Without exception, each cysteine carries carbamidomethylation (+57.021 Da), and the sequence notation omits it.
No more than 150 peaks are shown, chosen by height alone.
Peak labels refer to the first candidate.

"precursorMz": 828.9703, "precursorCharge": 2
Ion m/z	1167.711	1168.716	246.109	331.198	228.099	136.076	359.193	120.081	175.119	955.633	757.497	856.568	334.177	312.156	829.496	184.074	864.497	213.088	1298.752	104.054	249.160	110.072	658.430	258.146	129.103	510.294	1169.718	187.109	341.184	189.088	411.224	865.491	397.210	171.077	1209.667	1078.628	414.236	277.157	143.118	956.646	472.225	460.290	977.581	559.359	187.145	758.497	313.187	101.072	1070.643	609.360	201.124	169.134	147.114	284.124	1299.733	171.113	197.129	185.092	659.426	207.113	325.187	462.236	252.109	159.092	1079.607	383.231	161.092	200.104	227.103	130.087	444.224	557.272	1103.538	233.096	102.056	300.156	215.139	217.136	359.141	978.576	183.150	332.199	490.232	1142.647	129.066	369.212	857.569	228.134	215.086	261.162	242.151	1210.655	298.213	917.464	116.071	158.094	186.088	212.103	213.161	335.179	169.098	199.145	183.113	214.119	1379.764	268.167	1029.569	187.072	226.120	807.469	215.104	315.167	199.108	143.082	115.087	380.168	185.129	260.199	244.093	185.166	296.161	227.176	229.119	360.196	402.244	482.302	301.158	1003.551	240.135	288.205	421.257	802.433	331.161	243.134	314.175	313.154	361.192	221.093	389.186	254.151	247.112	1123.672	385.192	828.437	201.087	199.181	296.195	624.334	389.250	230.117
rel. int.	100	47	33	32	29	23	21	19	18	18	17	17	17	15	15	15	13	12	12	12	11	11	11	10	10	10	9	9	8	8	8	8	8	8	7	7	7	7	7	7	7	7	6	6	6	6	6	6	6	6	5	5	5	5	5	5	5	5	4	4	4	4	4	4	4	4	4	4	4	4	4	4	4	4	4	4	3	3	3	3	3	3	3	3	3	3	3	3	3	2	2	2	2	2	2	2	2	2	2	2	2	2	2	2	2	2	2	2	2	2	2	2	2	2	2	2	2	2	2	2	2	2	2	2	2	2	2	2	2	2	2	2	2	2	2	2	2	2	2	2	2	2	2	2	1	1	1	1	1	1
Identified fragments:
* 1167.711 = y11
* 1168.716 = y11 M+1
* 246.109 = b3
* 331.198 = a4
* 228.099 = b3-H2O
* 359.193 = b4
* 175.119 = y1
* 955.633 = y9
* 757.497 = y7
* 856.568 = y8
* 312.156 = int. PDV
* 213.088 = int. PD
* 1298.752 = y12
* 104.054 = imm. M
* 658.430 = y6
* 258.146 = int. SGL
* 510.294 = int. PDVVV
* 1169.718 = y11 M+2
* 187.109 = int. DV-CO
* 341.184 = b4-H2O
* 189.088 = b2
* 411.224 = int. PDVV
* 171.077 = b2-H2O
* 143.118 = int. GL-CO
* 472.225 = b5-H2O
* 460.290 = y4
* 559.359 = y5
* 187.145 = int. TI-CO
* 758.497 = y7 M+1
* 609.360 = int. PDVVVV
* 171.113 = int. GL
* 197.129 = int. TI-H2O
* 185.092 = int. PD-CO
* 462.236 = a5
* 161.092 = a2
* 215.139 = int. TI
* 332.199 = a4 M+1
* 490.232 = b5
* 857.569 = y8 M+1
* 298.213 = int. VVV
* 158.094 = y1-NH3
* 199.145 = int. VV
* 215.104 = int. DV
* 360.196 = b4 M+1
* 240.135 = int. SGL-H2O
* 288.205 = y2
* 389.186 = int. SGLM
* 247.112 = b3 M+1
* 389.250 = y3
Call: TSGLMPDVVVVVATIR
Estimated probability: 99%
Calculated monoisotopic mass: 1655.9280 Da; Cleavages seen: 13 of 15; Source protein: C-1-tetrahydrofolate synthase, cytoplasmic (NCU03877, V5IKQ3)

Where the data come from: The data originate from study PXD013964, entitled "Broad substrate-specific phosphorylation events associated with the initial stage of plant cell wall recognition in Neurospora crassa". The sample was sourced from Neurospora crassa. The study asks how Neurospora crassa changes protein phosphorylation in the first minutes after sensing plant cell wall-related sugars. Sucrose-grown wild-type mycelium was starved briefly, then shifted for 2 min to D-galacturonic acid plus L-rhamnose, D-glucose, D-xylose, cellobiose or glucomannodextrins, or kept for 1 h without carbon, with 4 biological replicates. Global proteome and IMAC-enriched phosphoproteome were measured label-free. Sample details: strain: FGSC 2489; genotype: wild type; medium: Vogel's salts, pre-grown on 2% sucrose; treatment: cellobiose; dose: 0.5%; time: 2 minute. Digestion was done with trypsin. The instrument used was Q Exactive.